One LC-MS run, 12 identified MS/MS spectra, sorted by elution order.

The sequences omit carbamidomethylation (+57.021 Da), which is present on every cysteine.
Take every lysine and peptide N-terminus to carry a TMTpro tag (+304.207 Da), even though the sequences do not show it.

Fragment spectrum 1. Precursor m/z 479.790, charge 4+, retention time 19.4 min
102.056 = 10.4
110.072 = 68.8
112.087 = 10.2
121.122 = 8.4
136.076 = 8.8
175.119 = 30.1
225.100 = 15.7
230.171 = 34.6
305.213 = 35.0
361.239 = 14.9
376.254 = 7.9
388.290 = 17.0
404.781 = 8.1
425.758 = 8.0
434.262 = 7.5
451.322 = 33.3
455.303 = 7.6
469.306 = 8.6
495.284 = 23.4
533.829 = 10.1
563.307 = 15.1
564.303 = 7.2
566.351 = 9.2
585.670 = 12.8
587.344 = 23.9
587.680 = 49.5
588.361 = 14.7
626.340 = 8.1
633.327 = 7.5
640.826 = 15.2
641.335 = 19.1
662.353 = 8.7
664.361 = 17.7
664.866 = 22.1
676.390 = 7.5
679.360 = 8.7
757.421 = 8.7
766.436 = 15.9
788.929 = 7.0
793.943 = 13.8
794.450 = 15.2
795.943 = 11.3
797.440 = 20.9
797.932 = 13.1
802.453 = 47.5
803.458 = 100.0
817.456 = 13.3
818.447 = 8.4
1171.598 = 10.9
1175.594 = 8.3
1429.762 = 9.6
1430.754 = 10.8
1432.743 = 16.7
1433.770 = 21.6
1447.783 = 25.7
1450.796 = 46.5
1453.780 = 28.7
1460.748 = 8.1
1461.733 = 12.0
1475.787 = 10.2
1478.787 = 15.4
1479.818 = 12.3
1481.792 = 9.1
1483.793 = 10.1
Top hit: AKEEENRK
Confidence: 0.90
Matched intensity: 10% | Protein: Coiled-coil domain-containing protein 92 (Ccdc92, Q8VDN4) | Residues: 80-87 | Taxon: Mus musculus | Order not shown by the fragments: N6-R7
Fragment matches:
y1+ 451.322
y3++ 361.239
E immonium 102.056
R-NH3 immonium 112.087
b4++ 533.829
b3++ 469.306
b2++ 404.781
y4++ 425.758
b1+ 376.254

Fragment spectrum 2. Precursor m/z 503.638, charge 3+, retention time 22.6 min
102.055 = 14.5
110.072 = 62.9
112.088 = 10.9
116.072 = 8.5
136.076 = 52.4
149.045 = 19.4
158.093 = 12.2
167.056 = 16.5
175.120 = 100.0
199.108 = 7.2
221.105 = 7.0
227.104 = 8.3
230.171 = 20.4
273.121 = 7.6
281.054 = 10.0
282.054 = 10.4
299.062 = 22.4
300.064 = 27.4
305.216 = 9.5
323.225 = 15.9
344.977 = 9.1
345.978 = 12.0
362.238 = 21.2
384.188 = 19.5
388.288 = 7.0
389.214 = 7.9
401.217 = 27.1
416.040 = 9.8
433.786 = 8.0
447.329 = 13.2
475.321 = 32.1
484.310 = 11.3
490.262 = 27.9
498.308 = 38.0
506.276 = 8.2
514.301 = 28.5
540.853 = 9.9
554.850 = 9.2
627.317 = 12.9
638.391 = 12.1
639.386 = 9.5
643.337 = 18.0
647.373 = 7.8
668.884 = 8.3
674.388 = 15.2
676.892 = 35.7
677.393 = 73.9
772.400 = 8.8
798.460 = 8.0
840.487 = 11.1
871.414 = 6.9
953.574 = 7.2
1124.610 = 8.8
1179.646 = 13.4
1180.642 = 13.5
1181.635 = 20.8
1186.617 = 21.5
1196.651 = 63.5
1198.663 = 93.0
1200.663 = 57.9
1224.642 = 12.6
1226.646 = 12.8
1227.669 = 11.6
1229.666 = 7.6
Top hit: KEEIPER
Confidence: 0.98
Matched intensity: 21% | Protein: Ectonucleotide pyrophosphatase/phosphodiesterase family member 5 (Enpp5, Q9EQG7) | Residues: 298-304 | Taxon: Mus musculus | Order not shown by the fragments: K1-E2, P5-E6
Fragment matches:
y1+ 175.120
b3++ 498.308
y4+ 514.301
y3+ 401.217
y3-NH3+ 384.188
E immonium 102.055
y1-NH3+ 158.093
R-NH3 immonium 112.088
cleaved tag 305.216
b4++ 554.850
b2++ 433.786

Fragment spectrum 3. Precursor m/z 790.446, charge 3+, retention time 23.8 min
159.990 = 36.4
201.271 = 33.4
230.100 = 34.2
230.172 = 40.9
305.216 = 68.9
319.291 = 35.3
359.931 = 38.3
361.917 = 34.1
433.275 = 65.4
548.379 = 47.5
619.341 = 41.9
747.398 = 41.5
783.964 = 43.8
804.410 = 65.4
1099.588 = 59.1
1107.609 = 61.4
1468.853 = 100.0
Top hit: QGEQGPPGGPGNIATRPK
Confidence: 0.90
Matched intensity: 51% | Protein: Muscular LMNA-interacting protein (Mlip, Q5FW52) | Residues: 139-156 | Taxon: Mus musculus | Order not shown by the fragments: G2-E3, P7-R16, P17-K18
Fragment matches:
y12+ 1468.853
cleaved tag 305.216
b1+ 433.275
b5+ 804.410
y2+ 548.379
b3+ 619.341
b4+ 747.398

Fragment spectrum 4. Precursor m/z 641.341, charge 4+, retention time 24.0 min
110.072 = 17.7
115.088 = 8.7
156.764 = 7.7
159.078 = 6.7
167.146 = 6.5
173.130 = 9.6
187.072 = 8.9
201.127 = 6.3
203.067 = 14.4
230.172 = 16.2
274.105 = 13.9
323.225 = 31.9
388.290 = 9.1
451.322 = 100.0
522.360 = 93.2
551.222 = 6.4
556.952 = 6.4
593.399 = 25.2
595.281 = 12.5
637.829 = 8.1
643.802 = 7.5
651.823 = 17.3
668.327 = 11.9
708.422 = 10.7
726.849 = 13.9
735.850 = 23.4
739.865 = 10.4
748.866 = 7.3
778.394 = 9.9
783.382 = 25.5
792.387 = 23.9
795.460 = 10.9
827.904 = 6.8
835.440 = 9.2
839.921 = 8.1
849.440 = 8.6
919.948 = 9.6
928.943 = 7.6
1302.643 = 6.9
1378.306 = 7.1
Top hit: ISEDSNHGSAPPSLASDAAK
Confidence: 0.90
Matched intensity: 65% | Order not shown by the fragments: I1-A10, L14-A15
Fragment matches:
y1+ 451.322
y2+ 522.360
b13-H2O++ 783.382
y3+ 593.399
b13++ 792.387
H immonium 110.072
b10++ 651.823
int(DS) 203.067
int(ASD) 274.105
y5+ 795.460
y4+ 708.422
b12-H2O++ 739.865
int(SL-CO) 173.130
int(DA) 187.072
b14-H2O++ 839.921
b12++ 748.866
b10+ 1302.643
int(SA) 159.078
int(SL) 201.127

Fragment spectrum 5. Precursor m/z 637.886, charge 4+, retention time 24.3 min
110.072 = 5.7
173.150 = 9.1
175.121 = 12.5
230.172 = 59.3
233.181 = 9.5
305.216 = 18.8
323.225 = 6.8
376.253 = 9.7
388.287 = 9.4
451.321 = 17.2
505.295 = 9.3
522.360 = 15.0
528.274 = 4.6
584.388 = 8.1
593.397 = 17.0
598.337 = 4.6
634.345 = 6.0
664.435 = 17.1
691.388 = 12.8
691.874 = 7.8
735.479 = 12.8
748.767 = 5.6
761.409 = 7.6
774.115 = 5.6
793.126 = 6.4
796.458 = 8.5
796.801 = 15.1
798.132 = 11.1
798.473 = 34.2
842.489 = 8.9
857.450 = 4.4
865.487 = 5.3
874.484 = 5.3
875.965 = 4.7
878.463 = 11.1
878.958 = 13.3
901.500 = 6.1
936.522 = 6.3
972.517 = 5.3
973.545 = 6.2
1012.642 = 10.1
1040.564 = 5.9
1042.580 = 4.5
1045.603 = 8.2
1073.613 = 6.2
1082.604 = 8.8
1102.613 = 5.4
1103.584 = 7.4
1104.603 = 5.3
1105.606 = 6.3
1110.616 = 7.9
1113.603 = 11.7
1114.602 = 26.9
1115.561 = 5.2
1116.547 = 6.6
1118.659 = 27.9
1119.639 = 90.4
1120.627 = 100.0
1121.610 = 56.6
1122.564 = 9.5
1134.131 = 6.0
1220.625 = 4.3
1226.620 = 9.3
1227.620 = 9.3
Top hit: AEEKEADKAAAAK
Confidence: 0.90
Matched intensity: 17% | Protein: Brain acid soluble protein 1 (Basp1, Q91XV3) | Residues: 69-81 | Taxon: Mus musculus | Order not shown by the fragments: K4-E5, A6-D7
Fragment matches:
cleaved tag 305.216
y1+ 451.321
y4+ 664.435
y3+ 593.397
y2+ 522.360
b7++ 691.388
y5+ 735.479
b1+ 376.253
b2+ 505.295
y6++ 584.388
b3+ 634.345
b5++ 598.337

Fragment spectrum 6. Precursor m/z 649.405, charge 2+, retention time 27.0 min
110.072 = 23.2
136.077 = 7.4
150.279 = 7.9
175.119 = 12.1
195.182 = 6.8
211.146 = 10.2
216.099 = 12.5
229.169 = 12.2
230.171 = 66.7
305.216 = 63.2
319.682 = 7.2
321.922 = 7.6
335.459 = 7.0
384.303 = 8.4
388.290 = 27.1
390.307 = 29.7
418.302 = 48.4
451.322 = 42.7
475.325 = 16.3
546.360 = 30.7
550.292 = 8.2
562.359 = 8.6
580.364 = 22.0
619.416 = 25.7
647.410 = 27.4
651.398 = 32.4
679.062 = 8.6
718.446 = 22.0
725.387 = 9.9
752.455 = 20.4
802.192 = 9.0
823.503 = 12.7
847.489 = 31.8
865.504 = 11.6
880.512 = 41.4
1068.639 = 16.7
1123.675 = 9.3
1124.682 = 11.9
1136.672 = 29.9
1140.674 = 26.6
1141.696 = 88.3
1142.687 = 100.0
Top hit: LGATAEK
Confidence: 0.99
Matched intensity: 45% | Protein: Vinculin (Vcl, Q64727) | Residues: 640-646 | Taxon: Mus musculus | Order not shown by the fragments: none
Fragment matches:
cleaved tag 305.216
b1+ 418.302
y1+ 451.322
y6+ 880.512
y3+ 651.398
b6+ 847.489
b3+ 546.360
a1+ 390.307
b4+ 647.410
a4+ 619.416
b5+ 718.446
y2+ 580.364
y4+ 752.455
b2+ 475.325
y2-H2O+ 562.359

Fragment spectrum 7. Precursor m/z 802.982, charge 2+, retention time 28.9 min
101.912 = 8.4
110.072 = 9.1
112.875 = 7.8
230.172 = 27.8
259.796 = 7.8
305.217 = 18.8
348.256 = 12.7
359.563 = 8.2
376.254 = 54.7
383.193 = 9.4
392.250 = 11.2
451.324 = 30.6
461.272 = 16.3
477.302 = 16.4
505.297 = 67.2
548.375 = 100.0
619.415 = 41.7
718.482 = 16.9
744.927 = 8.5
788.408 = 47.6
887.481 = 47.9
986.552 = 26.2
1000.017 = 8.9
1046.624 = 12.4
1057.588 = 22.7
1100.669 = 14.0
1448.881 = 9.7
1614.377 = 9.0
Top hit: AEPGEVVAPK
Confidence: 0.99
Matched intensity: 78% | Protein: Poly [ADP-ribose] polymerase (Parp1, Q921K2) | Residues: 488-497 | Taxon: Mus musculus | Order not shown by the fragments: P3-E5
Fragment matches:
y2+ 548.375
b2+ 505.297
b1+ 376.254
b6+ 887.481
b5+ 788.408
y3+ 619.415
y1+ 451.324
b7+ 986.552
b8+ 1057.588
cleaved tag 305.217
y4+ 718.482
a2+ 477.302
y8+ 1100.669
a1+ 348.256
int(PGEV) 383.193

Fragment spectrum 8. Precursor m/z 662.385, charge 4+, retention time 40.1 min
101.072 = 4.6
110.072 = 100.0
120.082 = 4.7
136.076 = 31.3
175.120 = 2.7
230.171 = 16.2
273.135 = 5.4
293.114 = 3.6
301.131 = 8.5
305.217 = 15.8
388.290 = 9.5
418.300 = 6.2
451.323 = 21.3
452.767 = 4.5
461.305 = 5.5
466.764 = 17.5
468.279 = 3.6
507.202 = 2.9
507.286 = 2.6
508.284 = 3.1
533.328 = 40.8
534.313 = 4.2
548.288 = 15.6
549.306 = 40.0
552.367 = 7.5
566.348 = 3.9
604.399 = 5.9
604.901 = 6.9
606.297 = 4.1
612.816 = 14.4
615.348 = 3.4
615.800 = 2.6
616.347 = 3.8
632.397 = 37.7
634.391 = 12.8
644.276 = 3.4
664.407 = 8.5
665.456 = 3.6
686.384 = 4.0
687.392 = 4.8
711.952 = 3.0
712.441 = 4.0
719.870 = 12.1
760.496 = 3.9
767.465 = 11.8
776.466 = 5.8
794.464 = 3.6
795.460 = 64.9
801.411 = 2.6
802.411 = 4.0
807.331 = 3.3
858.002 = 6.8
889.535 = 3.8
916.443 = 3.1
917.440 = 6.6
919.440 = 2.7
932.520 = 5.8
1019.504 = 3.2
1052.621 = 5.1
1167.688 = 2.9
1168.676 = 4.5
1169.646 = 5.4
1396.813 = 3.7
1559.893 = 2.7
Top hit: IDVYHYEVDIKPDK
Confidence: 0.99
Matched intensity: 64% | Protein: Protein argonaute-1 (Ago1, Q8CJG1) | Residues: 50-63 | Taxon: Mus musculus | Order not shown by the fragments: V8-D9, I10-P12
Fragment matches:
H immonium 110.072
b4+ 795.460
b2+ 533.328
b3+ 632.397
Y immonium 136.076
y1+ 451.323
b5++ 466.764
cleaved tag 305.217
b7++ 612.816
b9++ 719.870
y8-H2O++ 767.465
int(YH) 301.131
y5++ 604.901
y9++ 858.002
b1+ 418.300
a3+ 604.399
b5+ 932.520
y8++ 776.466
int(YH-CO) 273.135
y2+ 566.348
int(VDIK) 760.496
int(YE) 293.114
y7++ 711.952

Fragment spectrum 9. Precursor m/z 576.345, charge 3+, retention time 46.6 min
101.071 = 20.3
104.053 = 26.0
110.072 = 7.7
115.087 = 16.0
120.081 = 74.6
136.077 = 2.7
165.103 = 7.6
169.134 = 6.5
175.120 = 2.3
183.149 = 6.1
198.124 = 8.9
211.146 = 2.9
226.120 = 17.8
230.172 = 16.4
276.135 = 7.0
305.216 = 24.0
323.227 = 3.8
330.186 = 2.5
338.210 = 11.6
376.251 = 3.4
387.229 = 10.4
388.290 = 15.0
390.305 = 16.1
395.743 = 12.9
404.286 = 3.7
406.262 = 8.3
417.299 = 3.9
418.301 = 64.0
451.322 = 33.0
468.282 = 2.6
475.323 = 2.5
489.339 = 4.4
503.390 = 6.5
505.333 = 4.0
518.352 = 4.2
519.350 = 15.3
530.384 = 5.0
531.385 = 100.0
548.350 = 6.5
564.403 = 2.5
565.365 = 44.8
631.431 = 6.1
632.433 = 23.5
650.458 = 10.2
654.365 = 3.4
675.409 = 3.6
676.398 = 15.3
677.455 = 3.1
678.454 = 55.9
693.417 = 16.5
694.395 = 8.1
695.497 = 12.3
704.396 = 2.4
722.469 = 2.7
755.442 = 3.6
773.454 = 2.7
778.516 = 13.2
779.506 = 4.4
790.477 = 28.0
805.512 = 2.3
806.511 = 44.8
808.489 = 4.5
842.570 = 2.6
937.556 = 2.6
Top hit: LIFQMPQNK
Confidence: 0.99
Matched intensity: 71% | Order not shown by the fragments: P6-Q7
Fragment matches:
b2+ 531.385
F immonium 120.081
b1+ 418.301
b3+ 678.454
y2+ 565.365
b4+ 806.511
y1+ 451.322
y4+ 790.477
M immonium 104.053
cleaved tag 305.216
Q immonium 101.071
int(PQ) 226.120
a1+ 390.305
y3-NH3+ 676.398
a4+ 778.516
y4++ 395.743
y4-NH3++ 387.229
a3+ 650.458
int(PQ-CO) 198.124
int(FQ) 276.135
a2+ 503.390
y3-H2O+ 675.409
y4-NH3+ 773.454
b5+ 937.556

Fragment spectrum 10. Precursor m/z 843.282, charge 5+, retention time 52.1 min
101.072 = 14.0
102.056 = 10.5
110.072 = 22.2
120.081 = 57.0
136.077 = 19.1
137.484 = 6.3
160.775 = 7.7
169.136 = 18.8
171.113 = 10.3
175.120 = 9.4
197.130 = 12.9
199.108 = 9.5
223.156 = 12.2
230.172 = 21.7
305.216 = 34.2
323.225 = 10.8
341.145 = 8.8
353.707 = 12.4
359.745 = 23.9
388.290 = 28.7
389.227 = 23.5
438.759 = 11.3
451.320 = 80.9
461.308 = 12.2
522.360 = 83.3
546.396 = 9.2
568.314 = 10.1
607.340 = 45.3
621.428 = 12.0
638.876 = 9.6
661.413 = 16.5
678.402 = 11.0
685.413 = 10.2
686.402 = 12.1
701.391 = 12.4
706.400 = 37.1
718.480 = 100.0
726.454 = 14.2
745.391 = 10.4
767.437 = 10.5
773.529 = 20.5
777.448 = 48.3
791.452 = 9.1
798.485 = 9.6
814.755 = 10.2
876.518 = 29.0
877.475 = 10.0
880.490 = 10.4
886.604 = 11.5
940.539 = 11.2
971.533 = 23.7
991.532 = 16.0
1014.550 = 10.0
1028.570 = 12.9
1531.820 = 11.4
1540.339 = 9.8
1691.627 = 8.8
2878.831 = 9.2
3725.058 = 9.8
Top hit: STNVAVDSGGFDELGGLLKPTVASQNQSLPVAK
Confidence: 0.90
Matched intensity: 56% | Protein: Phosphatidylinositol-binding clathrin assembly protein (Picalm, Q7M6Y3) | Residues: 497-529 | Taxon: Mus musculus | Order not shown by the fragments: S1-N3, S8-L29
Fragment matches:
y4+ 718.480
y2+ 522.360
y1+ 451.320
F immonium 120.081
b5+ 777.448
b3+ 607.340
b4+ 706.400
cleaved tag 305.216
b6+ 876.518
y4++ 359.745
int(PV-CO) 169.136
b7+ 991.532
Q immonium 101.072
int(PV) 197.130
y3+ 621.428
E immonium 102.056
int(VA) 171.113
int(PT) 199.108
int(LK) 546.396

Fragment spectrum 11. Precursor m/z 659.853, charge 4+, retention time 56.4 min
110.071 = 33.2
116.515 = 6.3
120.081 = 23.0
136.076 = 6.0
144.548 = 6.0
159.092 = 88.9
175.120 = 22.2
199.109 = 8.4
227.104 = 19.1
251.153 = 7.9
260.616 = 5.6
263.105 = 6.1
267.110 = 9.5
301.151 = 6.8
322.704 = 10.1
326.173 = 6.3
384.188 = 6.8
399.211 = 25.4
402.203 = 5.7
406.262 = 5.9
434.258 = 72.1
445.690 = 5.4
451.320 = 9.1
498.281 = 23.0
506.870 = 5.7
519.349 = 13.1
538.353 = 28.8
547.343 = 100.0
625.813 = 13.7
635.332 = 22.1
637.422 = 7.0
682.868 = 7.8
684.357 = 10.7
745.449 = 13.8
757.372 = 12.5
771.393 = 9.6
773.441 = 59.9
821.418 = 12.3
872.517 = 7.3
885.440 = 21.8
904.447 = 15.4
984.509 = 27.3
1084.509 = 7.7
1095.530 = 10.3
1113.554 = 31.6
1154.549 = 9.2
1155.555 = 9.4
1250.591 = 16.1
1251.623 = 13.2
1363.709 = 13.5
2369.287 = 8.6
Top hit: ELPEVTNSVLHEVNSWVSHR
Confidence: 0.99
Matched intensity: 75% | Protein: Monoglyceride lipase (Mgll, O35678) | Residues: 274-293 | Taxon: Mus musculus | Order not shown by the fragments: P3-E4, T6-V9, S18-H19
Fragment matches:
b2+ 547.343
W immonium 159.092
b1+ 434.258
b4+ 773.441
H immonium 110.071
y9+ 1113.554
y8+ 984.509
y3+ 399.211
y4+ 498.281
y1+ 175.120
y7+ 885.440
int(PE) 227.104
y10+ 1250.591
a4+ 745.449
y10++ 625.813
y11+ 1363.709
a2+ 519.349
b19+++ 821.418
y5+ 684.357
y9-H2O+ 1095.530
y6+ 771.393
int(HE) 267.110
int(PE-CO) 199.109
int(LH) 251.153
b5+ 872.517
int(NSV) 301.151
int(PEV) 326.173
a1+ 406.262
int(VTNS) 402.203

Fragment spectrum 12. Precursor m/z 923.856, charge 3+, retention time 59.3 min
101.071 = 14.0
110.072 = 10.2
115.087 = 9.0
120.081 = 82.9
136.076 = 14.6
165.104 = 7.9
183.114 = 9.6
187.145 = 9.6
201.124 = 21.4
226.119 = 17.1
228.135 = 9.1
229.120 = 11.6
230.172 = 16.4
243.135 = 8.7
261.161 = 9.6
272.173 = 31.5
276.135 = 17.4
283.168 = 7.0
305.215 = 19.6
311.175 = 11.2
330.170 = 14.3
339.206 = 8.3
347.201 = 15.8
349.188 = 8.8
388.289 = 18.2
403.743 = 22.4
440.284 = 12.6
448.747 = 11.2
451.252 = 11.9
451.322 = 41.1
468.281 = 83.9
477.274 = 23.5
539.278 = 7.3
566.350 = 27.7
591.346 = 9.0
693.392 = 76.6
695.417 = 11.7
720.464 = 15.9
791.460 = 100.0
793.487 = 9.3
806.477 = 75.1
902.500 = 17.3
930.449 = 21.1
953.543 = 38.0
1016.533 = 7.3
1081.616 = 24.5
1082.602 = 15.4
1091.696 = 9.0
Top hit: YPQLFQVTLDIEVQPQDK
Confidence: 0.90
Matched intensity: 71% | Protein: Auxilin (Dnajc6, Q80TZ3) | Residues: 378-395 | Taxon: Mus musculus | Order not shown by the fragments: P2-Q3, V7-Q14, P15-Q16
Fragment matches:
y4+ 791.460
b1+ 468.281
F immonium 120.081
b3+ 693.392
b4+ 806.477
y1+ 451.322
b5+ 953.543
y2+ 566.350
b6+ 1081.616
int(VT) 201.124
cleaved tag 305.215
int(FQ) 276.135
y5-NH3+ 902.500
int(PQ) 226.119
Y immonium 136.076
int(TLD) 330.170
Q immonium 101.071
a1+ 440.284
y5-H2O++ 451.252
int(LD) 229.120
int(VT-H2O) 183.114
int(LF) 261.161
int(QV) 228.135
int(IE) 243.135
int(PQL) 339.206

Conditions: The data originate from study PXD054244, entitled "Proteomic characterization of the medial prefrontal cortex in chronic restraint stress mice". The sample under study is from Mus musculus. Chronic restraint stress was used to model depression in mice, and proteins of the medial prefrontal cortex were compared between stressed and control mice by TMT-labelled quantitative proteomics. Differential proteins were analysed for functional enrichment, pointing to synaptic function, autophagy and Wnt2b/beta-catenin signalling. Enzymatic digestion was performed using trypsin. Tandem mass spectra were obtained on Orbitrap Fusion Lumos.